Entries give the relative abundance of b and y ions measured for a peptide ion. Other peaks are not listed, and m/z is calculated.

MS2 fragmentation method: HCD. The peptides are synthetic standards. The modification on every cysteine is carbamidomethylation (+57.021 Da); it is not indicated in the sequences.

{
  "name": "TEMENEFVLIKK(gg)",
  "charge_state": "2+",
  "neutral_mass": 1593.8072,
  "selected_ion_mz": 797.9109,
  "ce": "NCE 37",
  "mass": [231.10, 261.16, 362.14, 389.25, 491.18, 502.33, 615.42, 714.49, 734.27, 861.56, 990.60, 1104.64, 1233.68],
  "int": [82, 44, 12, 100, 6, 39, 25, 14, 5, 11, 4, 5, 4],
  "annotation": ["b2", "y1", "b3", "y2", "b4", "y3", "y4", "y5", "b6", "y6", "y7", "y8", "y9"]
}

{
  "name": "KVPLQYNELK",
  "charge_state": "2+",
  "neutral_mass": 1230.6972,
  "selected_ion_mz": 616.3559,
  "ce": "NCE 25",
  "mass": [147.11, 228.17, 260.20, 502.77, 503.28, 552.31, 666.35, 794.40, 972.51, 1004.54, 1103.61],
  "int": [5, 33, 9, 100, 40, 14, 2, 5, 5, 67, 5],
  "annotation": ["y1", "b2", "y2", "y8 2+", "y4", "y9 2+", "y5", "y6", "b8", "y8", "y9"]
}

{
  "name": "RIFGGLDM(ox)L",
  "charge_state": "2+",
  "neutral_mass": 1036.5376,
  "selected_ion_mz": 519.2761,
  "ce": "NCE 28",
  "mass": [132.10, 270.19, 279.14, 322.70, 380.21, 394.16, 417.26, 453.73, 474.28, 531.30, 621.29, 644.39, 759.41, 768.36, 906.45],
  "int": [11, 10, 21, 3, 15, 9, 17, 15, 8, 18, 2, 45, 100, 2, 39],
  "annotation": ["y1", "b2", "y2", "b6 2+", "b7 2+", "y3", "b3", "b8 2+", "b4", "b5", "y6", "b6", "b7", "y7", "b8"]
}

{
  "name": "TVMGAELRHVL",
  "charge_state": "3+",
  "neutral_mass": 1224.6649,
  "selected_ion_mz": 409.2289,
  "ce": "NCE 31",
  "mass": [132.10, 201.12, 231.17, 319.21, 368.23, 383.73, 419.25, 447.76, 513.28, 524.33, 562.82, 637.41, 766.46, 837.49, 894.52, 1025.56],
  "int": [10, 31, 11, 4, 14, 5, 7, 26, 30, 17, 1, 38, 28, 24, 100, 3],
  "annotation": ["y1", "b2", "y2", "y5 2+", "y3", "y6 2+", "y7 2+", "y8 2+", "y9 2+", "y4", "y10 2+", "y5", "y6", "y7", "y8", "y9"]
}

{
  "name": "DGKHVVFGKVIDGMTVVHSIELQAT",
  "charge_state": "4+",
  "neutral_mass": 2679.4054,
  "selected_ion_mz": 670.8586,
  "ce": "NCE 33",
  "mass": [120.07, 191.10, 301.15, 438.21, 484.77, 534.30, 537.28, 590.85, 636.35, 640.68, 648.36, 669.69, 707.38, 742.39, 750.40, 783.41, 788.09, 792.91, 840.44, 842.45, 854.46, 891.98, 960.51, 968.53, 1067.60, 1125.09, 1181.63],
  "int": [100, 48, 21, 10, 30, 43, 25, 33, 21, 26, 30, 44, 9, 22, 89, 19, 23, 19, 14, 14, 7, 15, 9, 9, 14, 16, 7],
  "annotation": ["y1", "y2", "b3", "b4", "b9 2+", "b10 2+", "b5", "b11 2+", "b6", "b18 3+", "b12 2+", "b19 3+", "b20 3+", "b14 2+", "b21 3+", "b7", "b22 3+", "b15 2+", "b8", "b16 2+", "b24 3+", "b17 2+", "b18 2+", "b9", "b10", "b21 2+", "b22 2+"]
}

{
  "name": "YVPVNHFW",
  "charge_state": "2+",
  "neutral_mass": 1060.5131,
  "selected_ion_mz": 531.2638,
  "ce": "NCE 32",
  "mass": [205.10, 263.14, 352.17, 400.20, 489.22, 603.27, 702.34, 799.39],
  "int": [31, 26, 16, 95, 16, 27, 22, 100],
  "annotation": ["y1", "b2", "y2", "y6 2+", "y3", "y4", "y5", "y6"]
}

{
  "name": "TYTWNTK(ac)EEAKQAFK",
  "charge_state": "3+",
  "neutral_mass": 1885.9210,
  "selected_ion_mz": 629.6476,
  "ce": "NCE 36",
  "mass": [147.11, 265.12, 294.18, 346.71, 365.22, 366.17, 493.28, 560.80, 611.33, 621.37, 668.35, 692.41, 761.39, 811.91, 821.45, 950.49, 1120.60, 1221.65, 1335.69],
  "int": [60, 92, 55, 4, 40, 18, 45, 28, 38, 41, 56, 49, 28, 23, 57, 100, 56, 44, 47],
  "annotation": ["y1", "b2", "y2", "y6 2+", "y3", "b3", "y4", "y9 2+", "y10 2+", "y5", "y11 2+", "y6", "y12 2+", "y13 2+", "y7", "y8", "y9", "y10", "y11"]
}

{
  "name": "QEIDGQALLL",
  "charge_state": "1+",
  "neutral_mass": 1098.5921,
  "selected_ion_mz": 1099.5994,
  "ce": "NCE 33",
  "mass": [258.11, 371.19, 486.22, 543.24, 742.34, 855.42],
  "int": [100, 72, 31, 50, 41, 53],
  "annotation": ["b2", "b3", "b4", "b5", "b7", "b8"]
}

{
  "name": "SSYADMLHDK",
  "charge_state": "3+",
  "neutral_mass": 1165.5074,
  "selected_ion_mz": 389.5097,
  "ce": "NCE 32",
  "mass": [147.11, 175.07, 200.10, 256.64, 262.14, 322.17, 379.68, 399.20, 415.20, 496.73, 512.28, 643.32, 758.35, 768.32, 829.39],
  "int": [22, 37, 2, 2, 36, 9, 14, 100, 15, 3, 43, 48, 68, 2, 65],
  "annotation": ["y1", "b2", "y3 2+", "y4 2+", "y2", "y5 2+", "y6 2+", "y3", "y7 2+", "y8 2+", "y4", "y5", "y6", "b7", "y7"]
}

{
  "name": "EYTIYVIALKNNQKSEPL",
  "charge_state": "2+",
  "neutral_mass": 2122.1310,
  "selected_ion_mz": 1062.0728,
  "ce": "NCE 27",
  "mass": [132.10, 229.15, 293.11, 358.20, 394.16, 507.24, 573.32, 670.31, 701.38, 727.42, 769.38, 808.95, 815.43, 865.50, 882.46, 883.48, 916.02, 929.47, 948.00, 953.50, 996.53, 997.55, 1057.56, 1066.58, 1170.65, 1241.68, 1354.77, 1422.76, 1453.84, 1550.82, 1616.90, 1894.99],
  "int": [5, 72, 11, 4, 37, 20, 12, 27, 5, 3, 28, 9, 7, 14, 14, 19, 12, 17, 100, 14, 21, 4, 31, 7, 26, 44, 34, 5, 20, 9, 20, 10],
  "annotation": ["y1", "y2", "b2", "y3", "b3", "b4", "y5", "b5", "y6", "y13 2+", "b6", "y14 2+", "y7", "y15 2+", "b7", "b15 2+", "y16 2+", "y8", "b16 2+", "b8", "b17 2+", "y17 2+", "y9", "b9", "y10", "y11", "y12", "b12", "y13", "b13", "y14", "b16"]
}

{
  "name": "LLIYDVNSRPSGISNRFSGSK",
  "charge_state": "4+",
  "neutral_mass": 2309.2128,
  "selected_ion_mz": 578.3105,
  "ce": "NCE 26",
  "mass": [227.18, 340.26, 531.94, 564.96, 603.31, 657.66, 695.36, 696.87, 733.05, 740.39, 797.41, 846.94, 904.46, 985.99],
  "int": [23, 3, 1, 6, 15, 66, 100, 1, 10, 4, 4, 4, 13, 8],
  "annotation": ["b2", "b3", "y15 3+", "y16 3+", "y17 3+", "y18 3+", "y19 3+", "y13 2+", "y20 3+", "y14 2+", "y15 2+", "y16 2+", "y17 2+", "y18 2+"]
}

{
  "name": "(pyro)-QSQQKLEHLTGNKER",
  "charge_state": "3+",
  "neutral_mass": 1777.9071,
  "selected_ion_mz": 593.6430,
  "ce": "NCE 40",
  "mass": [175.12, 199.07, 302.16, 304.16, 327.13, 352.69, 409.23, 432.26, 455.19, 477.76, 481.74, 542.28, 546.30, 583.28, 598.82, 603.32, 662.87, 696.37, 704.37, 726.90, 738.38, 817.45, 825.41, 954.51, 962.47, 1083.55, 1196.64],
  "int": [30, 9, 3, 5, 16, 7, 4, 6, 10, 13, 17, 4, 7, 3, 7, 42, 8, 14, 100, 1, 1, 45, 25, 10, 10, 5, 3],
  "annotation": ["y1", "b2", "y5 2+", "y2", "b3", "y6 2+", "y7 2+", "y3", "b4", "y8 2+", "b8 2+", "y9 2+", "y4", "b5", "y10 2+", "y5", "y11 2+", "b6", "y6", "y12 2+", "b13 2+", "y7", "b7", "y8", "b8", "y9", "y10"]
}